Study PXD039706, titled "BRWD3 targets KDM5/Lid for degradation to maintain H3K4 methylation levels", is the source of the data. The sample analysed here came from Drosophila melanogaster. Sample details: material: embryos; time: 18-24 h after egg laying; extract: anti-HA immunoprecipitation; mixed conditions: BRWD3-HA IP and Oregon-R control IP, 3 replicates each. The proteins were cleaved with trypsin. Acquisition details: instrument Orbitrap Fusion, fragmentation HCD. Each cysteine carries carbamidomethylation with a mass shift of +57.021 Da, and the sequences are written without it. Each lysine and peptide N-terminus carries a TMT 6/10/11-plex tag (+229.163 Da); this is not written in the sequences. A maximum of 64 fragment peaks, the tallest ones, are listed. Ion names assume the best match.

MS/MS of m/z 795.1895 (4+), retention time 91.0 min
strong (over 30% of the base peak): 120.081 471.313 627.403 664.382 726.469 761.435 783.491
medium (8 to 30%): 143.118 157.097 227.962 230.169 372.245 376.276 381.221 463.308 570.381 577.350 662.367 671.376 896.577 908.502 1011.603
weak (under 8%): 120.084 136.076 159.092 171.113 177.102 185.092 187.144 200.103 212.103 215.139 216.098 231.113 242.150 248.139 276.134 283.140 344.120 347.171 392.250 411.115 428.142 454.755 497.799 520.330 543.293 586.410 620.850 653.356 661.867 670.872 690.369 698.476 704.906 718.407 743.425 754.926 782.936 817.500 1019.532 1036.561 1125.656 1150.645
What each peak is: 120.081 -> Imm-F, 143.118 -> internal AV-CO, 157.097 -> internal VG, 171.113 -> internal AV, 185.092 -> internal PS, 187.144 -> internal TL-CO, 200.103 -> internal AQ, 215.139 -> internal TL, 216.098 -> internal NT, 230.169 -> intact tag, 242.150 -> internal LQ, 248.139 -> internal QF-CO, 276.134 -> internal QF, 344.120 -> internal DNN, 347.171 -> internal FAQ, 372.245 -> b2, 376.276 -> y1, 381.221 -> y6++, 454.755 -> y7++, 463.308 -> y2, 471.313 -> b3, 520.330 -> y3, 570.381 -> b4, 577.350 -> y4, 627.403 -> b5, 664.382 -> y5, 698.476 -> a6, 726.469 -> b6, 743.425 -> y6-H2O, 761.435 -> y6, 783.491 -> b7, 896.577 -> b8, 908.502 -> y7, 1011.603 -> b9, 1019.532 -> y8-NH3, 1036.561 -> y8, 1125.656 -> b10
First choice: AAVVGVGIDNNTLAGFAQTLQFPSGGSK (99%)
Mods: only the fixed ones; Calculated monoisotopic mass: 3176.7236 Da; Precursor error: +1.7 ppm; Bonds covered: 17 of 27; From protein: AT02348p (UQCR-C2, Q9VV75); Residues: 209-236; Organism: Drosophila melanogaster; Order not shown by the fragments: A1-A2, N11-L20